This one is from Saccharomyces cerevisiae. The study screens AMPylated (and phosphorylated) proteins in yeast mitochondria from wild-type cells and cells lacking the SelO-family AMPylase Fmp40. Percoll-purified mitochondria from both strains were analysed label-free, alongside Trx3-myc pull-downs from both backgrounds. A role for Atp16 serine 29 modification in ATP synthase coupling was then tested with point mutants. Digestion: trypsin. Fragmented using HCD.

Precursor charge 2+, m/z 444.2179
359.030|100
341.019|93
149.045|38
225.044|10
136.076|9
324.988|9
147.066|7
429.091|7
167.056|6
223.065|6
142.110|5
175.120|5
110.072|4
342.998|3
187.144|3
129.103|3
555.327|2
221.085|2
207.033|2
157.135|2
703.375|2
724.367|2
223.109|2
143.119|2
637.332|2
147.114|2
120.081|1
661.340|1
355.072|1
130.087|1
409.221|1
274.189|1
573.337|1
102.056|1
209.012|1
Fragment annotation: 175.120 (y(1) +R) | 409.221 (y(3) +YA) | 637.332 (y(5) +LD) | 724.367 (y(6) +S) | 223.109 (a(2)) | 136.076 (immonium Y)
Leading candidate: YSLDYAR
Posterior probability: 0.70
Observed mass: 886.421 Da